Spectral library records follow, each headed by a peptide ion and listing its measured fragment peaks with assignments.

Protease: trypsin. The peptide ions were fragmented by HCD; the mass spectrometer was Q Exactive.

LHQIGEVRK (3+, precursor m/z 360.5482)
120.081/187; 129.066/119; 129.102/497 (y1-H2O); 130.086/141 (y1-NH3); 136.076/90;
138.066/68; 141.066/70; 147.112/127 (y1); 155.092/278; 166.061/320;
175.119/315; 176.110/189; 178.134/212; 187.071/178 (internal GE); 196.144/229;
197.128/381; 201.645/158 (y3 2+); 214.154/225; 223.155/238 (a2); 224.138/206;
232.653/214; 234.123/354; 239.150/169; 248.114/123; 249.097/205;
251.150/1000 (b2); 256.176/72 (internal VR); 257.161/119 (y4-H2O 2+); 258.156/173; 266.124/403 (internal HQ);
274.187/600; 283.150/84; 286.187/127 (y2-NH3); 294.676/92 (y5 2+); 316.176/188;
322.854/92 (y8 3+); 334.187/74; 344.171/116; 351.213/110; 362.180/82 (b3-NH3);
379.208/544 (b3); 385.257/78 (y3-NH3); 395.214/141; 396.235/105; 402.214/78;
402.281/774 (y3); 403.229/159; 406.243/99 (y7-H2O 2+); 406.737/118 (y7-NH3 2+); 436.231/84 (internal HQIG);
442.242/115 (internal GEVR); 460.251/441; 483.777/70 (y8 2+); 513.314/95 (y4-H2O); 531.324/279 (y4);
570.335/161 (y5-H2O); 571.324/131 (y5-NH3); 573.336/172; 588.346/857 (y5); 629.317/76;
684.378/72; 701.424/301 (y6); 744.340/94; 829.488/134 (y7)
Confidence: 0.99